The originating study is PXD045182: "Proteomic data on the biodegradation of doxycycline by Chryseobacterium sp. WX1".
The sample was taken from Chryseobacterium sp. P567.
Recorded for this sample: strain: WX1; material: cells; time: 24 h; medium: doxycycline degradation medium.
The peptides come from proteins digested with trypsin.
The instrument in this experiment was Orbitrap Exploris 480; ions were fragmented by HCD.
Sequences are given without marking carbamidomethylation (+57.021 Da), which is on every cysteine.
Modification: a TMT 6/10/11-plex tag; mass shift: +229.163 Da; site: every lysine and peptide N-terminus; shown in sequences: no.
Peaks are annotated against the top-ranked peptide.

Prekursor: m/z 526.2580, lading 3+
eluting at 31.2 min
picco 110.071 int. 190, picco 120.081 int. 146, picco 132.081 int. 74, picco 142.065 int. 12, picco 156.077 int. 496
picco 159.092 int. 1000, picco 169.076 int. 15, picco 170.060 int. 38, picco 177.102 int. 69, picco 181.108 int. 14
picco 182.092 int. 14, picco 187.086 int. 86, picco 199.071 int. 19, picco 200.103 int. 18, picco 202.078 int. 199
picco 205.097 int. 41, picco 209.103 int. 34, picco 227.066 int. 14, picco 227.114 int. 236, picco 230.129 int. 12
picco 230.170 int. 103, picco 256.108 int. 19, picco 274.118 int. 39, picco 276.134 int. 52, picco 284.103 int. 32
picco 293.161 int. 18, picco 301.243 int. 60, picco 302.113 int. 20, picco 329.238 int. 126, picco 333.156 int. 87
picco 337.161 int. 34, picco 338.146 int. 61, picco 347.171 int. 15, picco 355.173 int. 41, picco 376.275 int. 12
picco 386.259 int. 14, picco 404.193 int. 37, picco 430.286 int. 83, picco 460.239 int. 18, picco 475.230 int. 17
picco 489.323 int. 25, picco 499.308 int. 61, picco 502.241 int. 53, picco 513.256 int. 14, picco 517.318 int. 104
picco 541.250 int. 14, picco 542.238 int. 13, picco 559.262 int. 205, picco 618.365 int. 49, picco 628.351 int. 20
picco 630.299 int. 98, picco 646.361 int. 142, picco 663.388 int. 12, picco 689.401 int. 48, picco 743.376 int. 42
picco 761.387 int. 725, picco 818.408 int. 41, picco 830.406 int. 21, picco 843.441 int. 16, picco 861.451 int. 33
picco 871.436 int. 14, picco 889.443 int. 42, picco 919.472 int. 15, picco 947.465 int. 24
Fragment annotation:
  110.071 imm(H)
  120.081 imm(F)
  156.077 y1
  159.092 imm(W)
  177.102 GF-CO internal
  200.103 QA internal
  205.097 GF internal
  209.103 y2-H2O
  227.114 y2
  230.170 cleaved tag
  274.118 DW-CO internal
  276.134 FQ internal
  301.243 a1
  302.113 DW internal
  329.238 b1
  333.156 GFQ internal
  337.161 y3-H2O
  338.146 y3-NH3
  347.171 FQA internal
  355.173 y3
  404.193 AGFQ internal
  430.286 b2
  489.323 a3
  499.308 b3-H2O
  502.241 y4
  517.318 b3
  542.238 y5-NH3
  559.262 y5
  618.365 a4
  628.351 b4-H2O
  630.299 y6
  646.361 b4
  743.376 b5-H2O
  761.387 b5
  919.472 a6
  947.465 b6
First choice: VTSEDWAGFQAH
Certainty: firm
Mass error: +0.1 ppm
Intensity explained: 84%
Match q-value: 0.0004